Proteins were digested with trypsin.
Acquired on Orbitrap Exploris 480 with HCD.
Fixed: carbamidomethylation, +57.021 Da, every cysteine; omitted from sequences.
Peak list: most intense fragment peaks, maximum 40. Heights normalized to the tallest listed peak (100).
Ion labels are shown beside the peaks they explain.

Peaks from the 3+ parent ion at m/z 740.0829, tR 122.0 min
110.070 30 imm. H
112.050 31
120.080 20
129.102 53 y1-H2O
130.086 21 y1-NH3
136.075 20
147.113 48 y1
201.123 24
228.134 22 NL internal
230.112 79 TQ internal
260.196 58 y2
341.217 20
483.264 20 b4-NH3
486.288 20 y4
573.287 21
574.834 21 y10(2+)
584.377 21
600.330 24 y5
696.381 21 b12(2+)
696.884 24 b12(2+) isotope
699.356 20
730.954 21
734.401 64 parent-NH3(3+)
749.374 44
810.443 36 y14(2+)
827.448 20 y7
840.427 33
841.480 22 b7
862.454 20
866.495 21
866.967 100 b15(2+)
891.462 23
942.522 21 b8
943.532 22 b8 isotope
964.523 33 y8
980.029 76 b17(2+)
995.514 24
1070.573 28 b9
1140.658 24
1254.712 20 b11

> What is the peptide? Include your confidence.
  TREIVELTQLAHNLNPELK - 90%

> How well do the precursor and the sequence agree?
The calculated m/z equals 740.0779; accordingly, the error equals +6.8 ppm.